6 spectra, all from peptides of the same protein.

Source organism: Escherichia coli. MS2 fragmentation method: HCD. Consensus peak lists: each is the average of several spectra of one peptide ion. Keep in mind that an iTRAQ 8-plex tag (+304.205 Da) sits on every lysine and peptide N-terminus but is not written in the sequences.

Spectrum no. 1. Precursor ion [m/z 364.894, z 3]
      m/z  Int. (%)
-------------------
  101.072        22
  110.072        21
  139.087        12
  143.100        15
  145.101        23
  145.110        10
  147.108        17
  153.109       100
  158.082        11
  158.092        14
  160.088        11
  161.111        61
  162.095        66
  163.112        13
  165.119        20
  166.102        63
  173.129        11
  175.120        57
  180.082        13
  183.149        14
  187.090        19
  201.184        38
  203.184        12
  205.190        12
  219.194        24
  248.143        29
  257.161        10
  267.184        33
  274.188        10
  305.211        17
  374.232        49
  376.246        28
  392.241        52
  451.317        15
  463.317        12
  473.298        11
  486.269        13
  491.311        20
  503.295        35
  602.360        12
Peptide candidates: {"SVVQTVR": "99%"}
Identified fragments: 101.072 = immonium Q, 158.092 = y1-NH3, 175.120 = y1, 257.161 = y2-NH3, 274.188 = y2, 305.211 = cleaved tag, 392.241 = b1, 463.317 = a2, 473.298 = b2-H2O, 486.269 = y4-NH3, 491.311 = b2, 503.295 = y4, 602.360 = y5

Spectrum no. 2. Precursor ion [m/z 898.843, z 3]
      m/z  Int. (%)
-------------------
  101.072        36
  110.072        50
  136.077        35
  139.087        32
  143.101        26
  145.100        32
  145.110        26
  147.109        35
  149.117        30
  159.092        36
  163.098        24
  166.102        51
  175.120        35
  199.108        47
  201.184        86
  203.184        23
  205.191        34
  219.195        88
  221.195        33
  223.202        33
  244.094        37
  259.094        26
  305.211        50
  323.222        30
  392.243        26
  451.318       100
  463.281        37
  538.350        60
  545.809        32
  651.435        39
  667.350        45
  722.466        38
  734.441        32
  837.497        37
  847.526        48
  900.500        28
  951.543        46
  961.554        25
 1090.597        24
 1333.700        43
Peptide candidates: {"SALGTLNEQDLLALNN(deam)ALSK": "95%"}
Identified fragments: 101.072 = immonium Q, 305.211 = cleaved tag, 392.243 = b1, 451.318 = y1, 463.281 = b2, 538.350 = y2, 651.435 = y3, 722.466 = y4, 734.441 = b5, 837.497 = y5, 847.526 = b6, 951.543 = y6, 961.554 = b7, 1090.597 = b8, 1333.700 = b10

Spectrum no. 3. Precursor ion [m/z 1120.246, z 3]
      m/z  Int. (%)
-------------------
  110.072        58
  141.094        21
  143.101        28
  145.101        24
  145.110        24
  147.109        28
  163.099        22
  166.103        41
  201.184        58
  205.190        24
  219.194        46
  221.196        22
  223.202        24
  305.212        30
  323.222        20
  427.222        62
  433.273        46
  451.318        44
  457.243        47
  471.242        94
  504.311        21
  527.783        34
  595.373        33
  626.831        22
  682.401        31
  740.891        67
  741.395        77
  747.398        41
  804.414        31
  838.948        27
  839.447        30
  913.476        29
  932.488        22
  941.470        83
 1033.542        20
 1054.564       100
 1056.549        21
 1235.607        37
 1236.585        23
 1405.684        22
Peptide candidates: {"QAQDGHLPTLDLTASTGISDTSYSGSK": "99%"}
Identified fragments: 110.072 = immonium H, 305.212 = cleaved tag, 427.222 = int(PTLD), 433.273 = b1, 451.318 = y1, 471.242 = b6 2+, 504.311 = b2, 527.783 = b7 2+, 595.373 = y3, 626.831 = b9 2+, 682.401 = y4, 740.891 = b11 2+, 741.395 = b11 2+ M+1, 747.398 = b4, 804.414 = b5, 838.948 = b13-H2O 2+, 839.447 = b13-NH3 2+, 913.476 = a6, 932.488 = y6, 941.470 = b6, 1033.542 = y7, 1054.564 = b7, 1235.607 = y9, 1405.684 = y11

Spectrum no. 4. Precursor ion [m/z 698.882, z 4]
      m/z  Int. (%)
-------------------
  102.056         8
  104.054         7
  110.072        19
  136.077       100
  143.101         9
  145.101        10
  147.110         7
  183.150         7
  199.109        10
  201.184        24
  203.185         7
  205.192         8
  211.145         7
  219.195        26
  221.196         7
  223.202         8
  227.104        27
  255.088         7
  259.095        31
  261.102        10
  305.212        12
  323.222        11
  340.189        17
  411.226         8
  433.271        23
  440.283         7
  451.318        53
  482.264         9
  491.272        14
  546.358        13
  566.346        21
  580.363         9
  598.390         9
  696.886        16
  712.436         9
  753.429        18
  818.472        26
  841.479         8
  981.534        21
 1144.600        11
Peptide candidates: {"QITGNYYPELAALNVENFK": "99%"}
Identified fragments: 102.056 = immonium E, 136.077 = immonium Y, 199.109 = int(PE-CO), 227.104 = int(PE), 305.212 = cleaved tag, 340.189 = int(PEL), 411.226 = int(PELA), 433.271 = b1, 451.318 = y1, 482.264 = int(PELAA), 546.358 = b2, 598.390 = y2, 712.436 = y3, 818.472 = b5, 841.479 = y4, 981.534 = b6, 1144.600 = b7

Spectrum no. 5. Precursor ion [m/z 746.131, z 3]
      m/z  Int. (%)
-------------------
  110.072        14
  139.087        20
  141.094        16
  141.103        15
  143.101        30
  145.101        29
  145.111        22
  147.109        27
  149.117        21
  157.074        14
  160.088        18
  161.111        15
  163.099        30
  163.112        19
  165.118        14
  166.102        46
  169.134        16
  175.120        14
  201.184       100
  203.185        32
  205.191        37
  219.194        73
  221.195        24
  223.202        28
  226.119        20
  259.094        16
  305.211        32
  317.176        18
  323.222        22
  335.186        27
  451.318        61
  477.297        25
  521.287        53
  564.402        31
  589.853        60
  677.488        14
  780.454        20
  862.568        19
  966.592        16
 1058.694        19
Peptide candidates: {"TDKPQPVNALLK": "99%"}
Identified fragments: 305.211 = cleaved tag, 451.318 = y1, 477.297 = b3 2+, 521.287 = b2, 564.402 = y2, 589.853 = b5 2+, 677.488 = y3, 780.454 = b9 2+, 862.568 = y5, 1058.694 = y7

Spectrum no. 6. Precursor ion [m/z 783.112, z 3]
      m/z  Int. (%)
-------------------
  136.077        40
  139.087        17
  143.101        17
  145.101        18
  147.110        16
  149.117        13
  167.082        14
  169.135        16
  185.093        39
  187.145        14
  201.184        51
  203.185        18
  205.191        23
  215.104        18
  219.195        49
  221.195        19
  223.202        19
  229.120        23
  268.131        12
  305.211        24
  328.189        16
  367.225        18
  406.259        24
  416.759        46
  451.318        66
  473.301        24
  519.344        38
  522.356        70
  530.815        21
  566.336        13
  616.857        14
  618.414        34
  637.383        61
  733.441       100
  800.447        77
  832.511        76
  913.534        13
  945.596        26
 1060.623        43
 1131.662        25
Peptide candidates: {"TIVDVLDATTTLYN(deam)AK": "99%"}
Identified fragments: 136.077 = immonium Y, 215.104 = int(VD), 229.120 = int(LD), 305.211 = cleaved tag, 328.189 = int(IVD), 406.259 = b1, 451.318 = y1, 519.344 = b2, 522.356 = y2, 618.414 = b3, 637.383 = y3, 733.441 = b4, 800.447 = y4, 832.511 = b5, 913.534 = y5, 945.596 = b6, 1060.623 = b7, 1131.662 = b8

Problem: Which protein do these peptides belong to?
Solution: Outer membrane protein TolC (tolC, P02930).

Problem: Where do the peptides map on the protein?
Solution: QITGNYYPELAALNVENFK (206-224), TDKPQPVNALLK (225-236), QAQDGHLPTLDLTASTGISDTSYSGSK (261-287), SVVQTVR (344-350), TIVDVLDATTTLYNAK (390-405), SALGTLNEQDLLALNNALSK (424-443).

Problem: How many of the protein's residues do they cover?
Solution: Coverage: 101 of 493 residues, 20%.